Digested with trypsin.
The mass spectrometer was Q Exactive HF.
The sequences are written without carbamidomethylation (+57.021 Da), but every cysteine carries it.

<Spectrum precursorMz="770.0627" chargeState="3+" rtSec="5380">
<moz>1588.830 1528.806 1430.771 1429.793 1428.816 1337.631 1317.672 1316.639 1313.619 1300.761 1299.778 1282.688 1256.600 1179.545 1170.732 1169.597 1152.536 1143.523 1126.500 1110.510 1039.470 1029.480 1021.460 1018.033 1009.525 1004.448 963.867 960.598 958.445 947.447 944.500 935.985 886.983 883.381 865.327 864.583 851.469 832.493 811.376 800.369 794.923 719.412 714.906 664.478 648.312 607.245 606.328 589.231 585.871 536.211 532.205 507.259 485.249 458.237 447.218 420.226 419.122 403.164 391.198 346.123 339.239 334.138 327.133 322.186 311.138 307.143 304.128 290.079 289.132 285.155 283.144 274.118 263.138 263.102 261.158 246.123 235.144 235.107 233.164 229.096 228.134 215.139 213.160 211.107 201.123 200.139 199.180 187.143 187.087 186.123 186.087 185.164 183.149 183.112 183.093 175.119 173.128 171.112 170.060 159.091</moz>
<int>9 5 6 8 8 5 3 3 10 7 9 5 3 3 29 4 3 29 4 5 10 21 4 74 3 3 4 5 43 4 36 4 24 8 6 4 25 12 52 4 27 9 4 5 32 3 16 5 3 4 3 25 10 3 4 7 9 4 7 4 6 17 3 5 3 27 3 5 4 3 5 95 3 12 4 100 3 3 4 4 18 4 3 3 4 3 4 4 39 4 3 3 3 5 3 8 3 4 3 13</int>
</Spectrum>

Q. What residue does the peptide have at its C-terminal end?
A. Lysine, i.e. K.

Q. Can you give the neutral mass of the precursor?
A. The m/z less the proton mass (1.00728), all multiplied by 3, is 2307.166 Da.

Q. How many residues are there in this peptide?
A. Length: 19 residues.

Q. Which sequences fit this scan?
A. SWFDALCEEPLKLIVSLCK
Estimated confidence: 0.99
Other contenders: none found

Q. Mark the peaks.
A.
immonium W	159.091
SL-CO internal	173.128
SL-H2O internal	183.112
IV-CO internal	185.164
SL internal	201.123
IV internal	213.160
FD-CO internal	235.107
a2	246.123
FD internal	263.102
b2	274.118
y2-H2O	289.132
CE internal	290.079
y2	307.143
FDA internal	334.138
PLK internal	339.239
LCE internal	403.164
CEE internal	419.122
y3	420.226
y4	507.259
LCEE internal	532.205
b4	536.211
y10++	585.871
b5-H2O	589.231
y5	606.328
b5	607.245
PLKLIV internal	664.478
y12++	714.906
y6	719.412
y13++	794.923
y7	832.493
y14++	851.469
y15++	886.983
b16-H2O++	935.985
y16++	944.500
y8	960.598
y17-NH3++	1009.525
y17++	1018.033
y10	1170.732
y11	1299.778
y12	1428.816
y13	1588.830